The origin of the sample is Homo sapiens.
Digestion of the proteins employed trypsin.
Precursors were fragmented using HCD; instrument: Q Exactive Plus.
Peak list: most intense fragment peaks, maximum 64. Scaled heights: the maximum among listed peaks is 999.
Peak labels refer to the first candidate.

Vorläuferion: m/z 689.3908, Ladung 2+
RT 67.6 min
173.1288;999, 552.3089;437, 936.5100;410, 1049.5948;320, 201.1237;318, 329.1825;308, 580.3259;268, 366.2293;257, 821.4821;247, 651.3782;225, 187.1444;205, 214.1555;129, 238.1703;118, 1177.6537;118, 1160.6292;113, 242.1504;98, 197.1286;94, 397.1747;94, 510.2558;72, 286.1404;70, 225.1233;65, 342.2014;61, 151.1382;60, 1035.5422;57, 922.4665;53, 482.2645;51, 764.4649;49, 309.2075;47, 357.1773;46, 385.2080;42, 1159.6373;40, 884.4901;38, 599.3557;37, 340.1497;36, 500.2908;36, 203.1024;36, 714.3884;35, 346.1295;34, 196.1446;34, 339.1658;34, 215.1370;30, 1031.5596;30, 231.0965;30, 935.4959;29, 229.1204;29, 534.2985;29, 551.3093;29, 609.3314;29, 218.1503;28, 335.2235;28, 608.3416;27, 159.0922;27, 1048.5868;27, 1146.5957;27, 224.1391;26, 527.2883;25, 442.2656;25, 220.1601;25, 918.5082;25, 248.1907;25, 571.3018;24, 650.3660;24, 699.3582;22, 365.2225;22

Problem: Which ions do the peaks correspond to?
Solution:
151.1382  y1
159.0922  W immonium
173.1288  a2
201.1237  b2
214.1555  int IQ-CO
220.1601  y2-H2O
229.1204  int LD
238.1703  y2
242.1504  int IQ
286.1404  int LDG
309.2075  y3
329.1825  b3
357.1773  int QLD
366.2293  y4
385.2080  int DGLV
442.2656  b4
534.2985  y5-H2O
552.3089  y5
580.3259  y11-H2O++
651.3782  y6
764.4649  y7
821.4821  y8
918.5082  y9-H2O
936.5100  y9
1049.5948  y10
1159.6373  y11-H2O
1160.6292  y11-NH3
1177.6537  y11

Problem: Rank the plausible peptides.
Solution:
* SIQLDGLVWGASK(+4) (confidence 99%)

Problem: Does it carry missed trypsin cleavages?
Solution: No site was missed.